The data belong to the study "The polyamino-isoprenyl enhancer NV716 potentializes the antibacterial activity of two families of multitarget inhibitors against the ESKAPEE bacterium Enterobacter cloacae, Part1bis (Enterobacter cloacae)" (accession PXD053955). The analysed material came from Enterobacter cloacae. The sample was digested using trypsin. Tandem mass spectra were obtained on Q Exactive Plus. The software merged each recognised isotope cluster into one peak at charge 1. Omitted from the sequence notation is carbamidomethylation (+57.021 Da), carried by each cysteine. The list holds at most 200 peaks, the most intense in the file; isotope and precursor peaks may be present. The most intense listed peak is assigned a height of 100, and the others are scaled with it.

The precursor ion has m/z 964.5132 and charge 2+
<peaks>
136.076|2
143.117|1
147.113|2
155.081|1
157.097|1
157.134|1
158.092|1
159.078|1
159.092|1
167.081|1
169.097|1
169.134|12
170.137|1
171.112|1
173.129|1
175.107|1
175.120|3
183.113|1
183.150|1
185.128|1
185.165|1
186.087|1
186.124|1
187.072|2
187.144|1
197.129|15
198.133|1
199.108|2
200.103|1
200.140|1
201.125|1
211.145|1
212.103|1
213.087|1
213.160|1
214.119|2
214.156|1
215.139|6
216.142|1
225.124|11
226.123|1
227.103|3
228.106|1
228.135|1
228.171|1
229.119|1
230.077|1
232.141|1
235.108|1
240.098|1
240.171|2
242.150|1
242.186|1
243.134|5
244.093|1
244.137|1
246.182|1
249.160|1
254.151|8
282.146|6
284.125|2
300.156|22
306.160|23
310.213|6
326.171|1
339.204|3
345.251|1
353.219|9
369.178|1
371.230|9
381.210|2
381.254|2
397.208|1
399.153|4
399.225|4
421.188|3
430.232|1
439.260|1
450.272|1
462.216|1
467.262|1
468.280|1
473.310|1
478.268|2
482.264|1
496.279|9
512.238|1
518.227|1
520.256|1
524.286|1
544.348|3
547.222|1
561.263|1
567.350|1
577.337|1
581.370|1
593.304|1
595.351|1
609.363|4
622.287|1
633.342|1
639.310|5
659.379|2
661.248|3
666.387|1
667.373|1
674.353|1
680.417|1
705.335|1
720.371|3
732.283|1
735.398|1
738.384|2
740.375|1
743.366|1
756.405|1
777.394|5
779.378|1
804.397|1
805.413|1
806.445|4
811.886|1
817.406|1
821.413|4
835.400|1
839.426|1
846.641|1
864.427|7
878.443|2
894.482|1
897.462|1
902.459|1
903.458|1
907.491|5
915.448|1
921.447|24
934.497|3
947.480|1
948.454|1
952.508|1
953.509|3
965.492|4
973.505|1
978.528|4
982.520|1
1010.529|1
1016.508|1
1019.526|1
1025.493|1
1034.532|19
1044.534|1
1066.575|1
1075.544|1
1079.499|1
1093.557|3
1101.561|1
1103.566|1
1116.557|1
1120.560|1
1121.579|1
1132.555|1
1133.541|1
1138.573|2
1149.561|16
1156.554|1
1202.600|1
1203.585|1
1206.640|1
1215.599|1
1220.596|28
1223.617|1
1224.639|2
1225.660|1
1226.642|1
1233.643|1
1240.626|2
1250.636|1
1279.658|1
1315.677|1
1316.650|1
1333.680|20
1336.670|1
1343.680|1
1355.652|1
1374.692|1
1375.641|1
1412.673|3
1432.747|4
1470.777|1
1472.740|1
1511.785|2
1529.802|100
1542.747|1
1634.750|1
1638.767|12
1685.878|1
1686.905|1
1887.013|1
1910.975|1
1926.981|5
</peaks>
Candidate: ELGVPVIADLGSGSLVDMR - 99%
Formula: C83H142N22O28S
Error: +1.8 ppm
Bond coverage: 17 of 18
Source protein: L-seryl-tRNA(Sec) selenium transferase (selA, A0A7H8UCV8)
Neutral mass: 1927.012 Da
Peaks accounted for: 143.117 int LG-CO, 157.097 int GV, 157.134 int IA-CO, 158.092 y1-NH3, 159.078 int AD-CO, 169.134 int VP-CO, 170.137 int VP-CO 13C, 171.112 int LG, 173.129 int SL-CO, 175.120 y1, 183.113 int SL-H2O, 185.128 int IA, 185.165 int VI-CO, 187.072 int AD, 197.129 int VP, 198.133 int VP 13C, 201.125 int SL, 213.160 int VI, 215.139 a2, 216.142 a2 13C, 225.124 b2-H2O, 226.123 b2-H2O 13C, 229.119 int DL, 243.134 b2, 244.137 b2 13C, 254.151 int GVP, 282.146 b3-H2O, 300.156 b3, 306.160 y2, 310.213 int PVI, 353.219 int GVPV, 371.230 a4, 381.210 b4-H2O, 381.254 int PVIA, 399.225 b4, 421.188 y3, 468.280 a5, 478.268 b5-H2O, 496.279 b5, 520.256 y4, 567.350 a6, 577.337 b6-H2O, 595.351 b6, 609.363 int PVIADL, 633.342 y5, 720.371 y6, 756.405 y15-H2O^2, 777.394 y7, 864.427 y8, 921.447 y9, 1034.532 y10, 1149.561 y11, 1220.596 y12, 1315.677 y13-H2O, 1316.650 y13-NH3, 1333.680 y13, 1432.747 y14, 1511.785 y15-H2O, 1529.802 y15, 1685.878 y17, 1686.905 y17 13C